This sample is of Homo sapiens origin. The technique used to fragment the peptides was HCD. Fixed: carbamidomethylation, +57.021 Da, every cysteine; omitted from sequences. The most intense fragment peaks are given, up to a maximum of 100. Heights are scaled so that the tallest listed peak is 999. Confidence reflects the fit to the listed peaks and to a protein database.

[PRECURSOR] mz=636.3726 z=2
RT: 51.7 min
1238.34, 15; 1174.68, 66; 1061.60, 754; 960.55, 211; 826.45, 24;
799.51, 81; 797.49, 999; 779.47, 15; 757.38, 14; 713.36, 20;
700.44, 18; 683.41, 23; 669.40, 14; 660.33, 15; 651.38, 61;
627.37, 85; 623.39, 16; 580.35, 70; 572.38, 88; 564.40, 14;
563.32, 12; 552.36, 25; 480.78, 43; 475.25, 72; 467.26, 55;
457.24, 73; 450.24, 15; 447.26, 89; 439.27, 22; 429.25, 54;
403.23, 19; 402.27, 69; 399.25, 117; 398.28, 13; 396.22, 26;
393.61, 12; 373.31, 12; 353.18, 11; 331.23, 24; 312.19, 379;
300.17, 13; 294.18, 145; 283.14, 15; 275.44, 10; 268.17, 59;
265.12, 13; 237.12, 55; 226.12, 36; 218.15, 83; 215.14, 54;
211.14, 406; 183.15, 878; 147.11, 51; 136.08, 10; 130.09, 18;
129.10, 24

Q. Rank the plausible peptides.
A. PITYPQGLALAK
Chance of being right: 99%
Close rivals: none

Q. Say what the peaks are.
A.
  147.11 y1
  218.15 y2
  331.23 y3
  402.27 y4
  572.38 y6
  700.44 y7
  797.49 y8
  399.25 y8^2
  960.55 y9
  480.78 y9^2
  1061.60 y10
  1174.68 y11
  211.14 b2
  312.19 b3
  475.25 b4
  129.10 y1-H2O
  130.09 y1-NH3
  683.41 y7-NH3
  294.18 b3-H2O
  457.24 b4-H2O
  183.15 a2
  447.26 a4
  627.37 p-H2O^2
  215.14 int IT
  226.12 int PQ
  237.12 int TY-CO
  265.12 int TY
  283.14 int PQG
  396.22 int PQGL
  467.26 int PQGLA
  580.35 int PQGLAL
  136.08 immonium Y

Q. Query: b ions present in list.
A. b2, b3 and b4.

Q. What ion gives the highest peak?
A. m/z 797.49 corresponds to y8, i.e. the last 8 residues (PQGLALAK), charge 1+.

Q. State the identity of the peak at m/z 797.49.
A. The annotation at m/z 797.49 is y8, which stands for the last 8 residues (PQGLALAK), charge 1+.

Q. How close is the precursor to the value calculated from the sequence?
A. The error is +1.7 ppm relative to the theoretical m/z of 636.3715.